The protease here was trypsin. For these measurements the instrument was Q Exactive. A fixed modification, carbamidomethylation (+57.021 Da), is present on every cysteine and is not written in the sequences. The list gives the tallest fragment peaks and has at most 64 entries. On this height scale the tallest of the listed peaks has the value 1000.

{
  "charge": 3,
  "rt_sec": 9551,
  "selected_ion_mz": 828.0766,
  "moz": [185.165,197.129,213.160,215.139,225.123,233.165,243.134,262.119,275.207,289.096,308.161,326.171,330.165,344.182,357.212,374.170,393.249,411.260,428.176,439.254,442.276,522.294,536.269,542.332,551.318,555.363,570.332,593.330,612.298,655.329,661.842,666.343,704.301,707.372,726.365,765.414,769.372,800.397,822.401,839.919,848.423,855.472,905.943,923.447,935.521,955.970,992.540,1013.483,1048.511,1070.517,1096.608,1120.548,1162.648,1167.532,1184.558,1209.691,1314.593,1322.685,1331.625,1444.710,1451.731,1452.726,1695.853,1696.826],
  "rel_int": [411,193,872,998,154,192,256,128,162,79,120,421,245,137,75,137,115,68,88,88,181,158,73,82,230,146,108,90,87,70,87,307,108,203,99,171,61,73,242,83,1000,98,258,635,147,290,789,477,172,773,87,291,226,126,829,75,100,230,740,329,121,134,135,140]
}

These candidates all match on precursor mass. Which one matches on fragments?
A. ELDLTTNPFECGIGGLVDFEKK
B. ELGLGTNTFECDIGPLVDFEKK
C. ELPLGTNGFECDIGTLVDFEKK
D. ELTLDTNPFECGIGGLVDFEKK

Selected: D, ELTLDTNPFECGIGGLVDFEKK. b and y ion matches: 16 for A, 7 for B, 6 for C and 18 for D.

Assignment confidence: 0.99
Ion assignments: 215.139 a2, 225.123 b2-18, 243.134 b2, 275.207 y2, 326.171 b3-18, 330.165 internal-TLD, 344.182 b3, 374.170 internal-PFE, 428.176 internal-DTNP, 439.254 b4-18, 551.318 y4, 655.329 b6-18, 661.842 y12^2+, 666.343 y5, 726.365 y13^2+, 765.414 y6, 769.372 b7-18, 822.401 p-17^3+, 839.919 y15-17^2+, 848.423 y15^2+, 935.521 y8, 955.970 y17^2+, 992.540 y9, 1013.483 y18^2+, 1120.548 y20^2+, 1162.648 y11, 1322.685 y12, 1451.731 y13, 1452.726 y13 isotope, 1695.853 y15
Likely interfering peptide: VLLFNFTDNAFEVK, charge 2, m/z 828.93; its peaks: 213.160 b2, 522.294 y4, 593.330 y5, 707.372 y6, 923.447 y8, 1070.517 y9, 1184.558 y10, 1331.625 y11, 1444.710 y12